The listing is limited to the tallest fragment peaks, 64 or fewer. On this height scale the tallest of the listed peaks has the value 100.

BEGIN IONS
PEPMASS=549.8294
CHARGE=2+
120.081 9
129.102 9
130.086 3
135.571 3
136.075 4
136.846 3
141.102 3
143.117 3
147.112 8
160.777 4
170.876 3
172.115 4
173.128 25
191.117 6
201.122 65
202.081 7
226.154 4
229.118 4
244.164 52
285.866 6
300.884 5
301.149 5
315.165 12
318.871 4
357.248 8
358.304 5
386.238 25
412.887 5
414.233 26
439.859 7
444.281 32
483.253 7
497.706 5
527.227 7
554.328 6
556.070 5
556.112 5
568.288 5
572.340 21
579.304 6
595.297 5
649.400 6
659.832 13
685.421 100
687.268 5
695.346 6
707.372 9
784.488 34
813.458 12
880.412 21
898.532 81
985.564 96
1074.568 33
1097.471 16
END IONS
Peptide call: ISNVLQSLPK
Chance of being right: 99%
Close rivals: none in contention
Mods: none | Molecular formula: C49H87N13O15 | Precursor error: -0.2 ppm | Explained intensity: 72%
Identified fragments:
685.421 → y6
985.564 → y9
898.532 → y8
201.122 → b2
244.164 → y2
784.488 → y7
444.281 → y4
414.233 → b4
173.128 → a2
386.238 → a4
572.340 → y5
315.165 → b3
129.102 → y1-H2O
357.248 → y3
147.112 → y1
202.081 → internal-SN
554.328 → y5-H2O
301.149 → internal-SNV
226.154 → y2-H2O
130.086 → y1-NH3

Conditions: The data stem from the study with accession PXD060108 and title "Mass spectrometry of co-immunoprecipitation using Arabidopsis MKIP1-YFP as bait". Sample species: Arabidopsis thaliana. Recorded for this sample: strain: Col-0; extract: anti-YFP co-immunoprecipitate. The protease used was trypsin. The mass spectrometer was Q Exactive. Multiply charged fragments may be listed at their singly charged m/z, since the data were charge-deconvoluted.